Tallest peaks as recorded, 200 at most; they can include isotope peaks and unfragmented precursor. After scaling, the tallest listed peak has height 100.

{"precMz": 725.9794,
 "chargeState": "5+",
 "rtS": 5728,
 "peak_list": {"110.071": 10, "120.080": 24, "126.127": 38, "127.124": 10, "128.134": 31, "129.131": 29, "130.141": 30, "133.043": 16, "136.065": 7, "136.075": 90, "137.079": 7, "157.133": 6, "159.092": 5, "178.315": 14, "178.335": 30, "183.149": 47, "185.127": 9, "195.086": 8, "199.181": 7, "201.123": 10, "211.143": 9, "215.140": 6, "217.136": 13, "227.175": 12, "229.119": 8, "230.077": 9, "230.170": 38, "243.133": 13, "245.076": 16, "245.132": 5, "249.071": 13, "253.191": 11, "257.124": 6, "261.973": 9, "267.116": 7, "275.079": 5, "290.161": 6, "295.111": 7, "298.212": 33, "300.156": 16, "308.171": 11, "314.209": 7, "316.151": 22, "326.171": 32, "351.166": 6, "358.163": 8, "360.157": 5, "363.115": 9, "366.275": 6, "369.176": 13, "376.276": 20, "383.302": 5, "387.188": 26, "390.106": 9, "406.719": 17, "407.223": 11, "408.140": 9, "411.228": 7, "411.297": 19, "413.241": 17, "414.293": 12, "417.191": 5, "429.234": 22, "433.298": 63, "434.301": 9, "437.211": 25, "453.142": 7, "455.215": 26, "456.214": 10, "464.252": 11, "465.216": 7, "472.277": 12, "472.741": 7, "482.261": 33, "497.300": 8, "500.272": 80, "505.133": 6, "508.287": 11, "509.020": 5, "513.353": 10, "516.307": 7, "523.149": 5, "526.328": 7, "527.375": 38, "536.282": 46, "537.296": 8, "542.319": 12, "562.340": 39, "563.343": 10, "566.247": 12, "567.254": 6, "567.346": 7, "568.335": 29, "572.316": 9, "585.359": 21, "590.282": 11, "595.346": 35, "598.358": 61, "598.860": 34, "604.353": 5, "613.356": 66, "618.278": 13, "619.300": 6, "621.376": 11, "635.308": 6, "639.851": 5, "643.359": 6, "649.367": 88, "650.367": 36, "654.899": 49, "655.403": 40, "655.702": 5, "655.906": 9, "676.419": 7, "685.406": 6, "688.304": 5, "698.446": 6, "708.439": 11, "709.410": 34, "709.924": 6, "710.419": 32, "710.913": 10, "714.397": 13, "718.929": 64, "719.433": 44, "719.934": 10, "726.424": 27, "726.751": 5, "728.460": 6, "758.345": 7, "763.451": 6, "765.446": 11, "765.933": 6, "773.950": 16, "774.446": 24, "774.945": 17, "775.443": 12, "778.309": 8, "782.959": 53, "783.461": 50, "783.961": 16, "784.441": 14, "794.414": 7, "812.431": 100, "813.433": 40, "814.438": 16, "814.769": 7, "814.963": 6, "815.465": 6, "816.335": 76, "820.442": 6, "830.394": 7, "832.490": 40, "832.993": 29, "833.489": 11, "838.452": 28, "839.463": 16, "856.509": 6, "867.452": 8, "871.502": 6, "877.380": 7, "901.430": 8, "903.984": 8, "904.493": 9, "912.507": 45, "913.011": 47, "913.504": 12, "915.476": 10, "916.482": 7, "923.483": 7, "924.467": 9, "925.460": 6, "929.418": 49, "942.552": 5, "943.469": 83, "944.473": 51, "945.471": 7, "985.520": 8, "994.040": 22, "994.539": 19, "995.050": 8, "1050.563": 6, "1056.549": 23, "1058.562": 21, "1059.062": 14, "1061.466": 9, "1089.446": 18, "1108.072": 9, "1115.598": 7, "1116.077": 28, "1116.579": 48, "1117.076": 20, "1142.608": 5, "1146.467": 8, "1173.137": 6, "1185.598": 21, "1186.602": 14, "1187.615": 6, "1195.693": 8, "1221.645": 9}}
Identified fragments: y1 = 376.28, y2 = 433.30, y3 = 562.34, y4 = 709.41, y5 = 838.45, y6^2 = 598.36, y7^2 = 654.90, y8^2 = 718.93, y9^2 = 782.96, y10^2 = 832.49, y11^2 = 912.51, y12^2 = 994.04, y13^2 = 1058.56, y14^2 = 1116.08, b2 = 195.09, b3 = 308.17, b4 = 437.21, b5 = 536.28, b6 = 649.37, b7 = 812.43, b7^2 = 406.72, b8 = 943.47, b9 = 1056.55, b10 = 1185.60, y5-18 = 820.44, y8-18^2 = 709.92, y9-18^2 = 773.95, y9-17^2 = 774.45, y12-17^2 = 985.52, b3-18 = 290.16, b7-18 = 794.41, a5 = 508.29, a6 = 621.38, a7 = 784.44, a8 = 915.48, int. PI-28 = 183.15, int. EV-28 = 201.12, int. PI = 211.14, int. LE-28 = 215.14, int. MI-28 = 217.14, int. EV = 229.12, int. LE = 243.13, int. DE = 245.08, int. MI = 245.13, int. QQ = 257.12, int. YM-28 = 267.12, int. YM = 295.11, int. GLE = 300.16, int. PID = 326.17, int. IDE = 358.16, int. DEY = 408.14, int. EYC[+57.0215] = 453.14, int. EPID = 455.22, int. PIDEY = 618.28, int. PIDEYC[+57.0215] = 778.31, imm(H) = 110.07, imm(F) = 120.08, imm(C(cam)) = 133.04, imm(Y) = 136.08, cleaved tag = 230.17, tag reporter = 126.13, tag reporter = 127.12, tag reporter = 128.13, tag reporter = 129.13, tag reporter = 130.14, imm(Y) isotope = 137.08, b7^2 isotope = 407.22, y2 isotope = 434.30, int. EPID isotope = 456.21, y3 isotope = 563.34, y6^2 isotope = 598.86, b6 isotope = 650.37, y7^2 isotope = 655.40, y7^2 2nd isotope = 655.91, y4 isotope = 710.42, y8^2 isotope = 719.43, y8^2 2nd isotope = 719.93, y9-17^2 isotope = 774.95, y9-17^2 2nd isotope = 775.44, y9^2 isotope = 783.46, y9^2 2nd isotope = 783.96, b7 isotope = 813.43, b7 2nd isotope = 814.44, y10^2 isotope = 832.99, y10^2 2nd isotope = 833.49, y11^2 isotope = 913.01, y11^2 2nd isotope = 913.50, a8 isotope = 916.48, b8 isotope = 944.47, b8 2nd isotope = 945.47, y12^2 isotope = 994.54, y13^2 isotope = 1059.06, y14^2 isotope = 1116.58, y14^2 2nd isotope = 1117.08, b10 isotope = 1186.60, b10 2nd isotope = 1187.62
What it could be:
* HGLEVIYMIEPIDEYC[+57.0215]VQQLK[+229.1629]EFEGK[+229.1629], 98%
Modifications: carbamidomethylation on C16, a TMT 6/10/11-plex tag on K21 and a TMT 6/10/11-plex tag on K26
Theoretical neutral mass: 3624.8614 Da
Precursor mass error: -0.2 ppm
Intensity explained: 65%
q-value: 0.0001
Residues whose order the peaks leave open: H1-G2, P11-I12

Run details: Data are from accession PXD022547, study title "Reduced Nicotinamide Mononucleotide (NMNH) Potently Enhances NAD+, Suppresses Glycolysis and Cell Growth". The sample was sourced from Homo sapiens. Recorded for this sample: material: cultured cells. Protein digestion was performed with trypsin. Mass spectrometer Orbitrap Fusion Lumos, fragmentation HCD.